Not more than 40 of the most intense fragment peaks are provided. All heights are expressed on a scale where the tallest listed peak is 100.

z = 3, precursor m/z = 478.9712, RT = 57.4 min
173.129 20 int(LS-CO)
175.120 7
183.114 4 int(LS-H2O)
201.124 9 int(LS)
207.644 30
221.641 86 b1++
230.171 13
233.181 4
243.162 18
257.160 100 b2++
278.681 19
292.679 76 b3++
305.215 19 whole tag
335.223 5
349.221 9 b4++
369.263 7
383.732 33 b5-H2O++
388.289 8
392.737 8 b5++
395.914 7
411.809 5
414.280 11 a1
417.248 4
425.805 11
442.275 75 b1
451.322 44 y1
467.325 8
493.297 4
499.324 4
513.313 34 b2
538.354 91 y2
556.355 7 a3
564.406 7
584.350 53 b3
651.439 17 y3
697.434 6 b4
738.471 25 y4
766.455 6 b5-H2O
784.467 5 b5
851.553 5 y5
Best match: (tmtpro)-HAALSLSK(tmtpro)
ID confidence: 99%
Modified residues: a TMTpro tag on the N-terminus and a TMTpro tag on K8
Molecular formula: C52[13C]14H113N13[15N]4O17
Precursor mass error: +4.6 ppm
Bond coverage: 7 of 7
Source protein: Integrin-linked kinase-associated serine/threonine phosphatase 2C (Ilkap, Q8R0F6)
Residues: 251-258
Protein's organism: Mus musculus
Order taken from the database: none

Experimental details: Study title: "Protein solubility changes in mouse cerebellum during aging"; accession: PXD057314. Sample from Mus musculus. The sample: run type: fraction series; material: cerebellum; fraction: 20. For digestion, trypsin was used. Fragmentation: HCD; instrument: Orbitrap Exploris 480.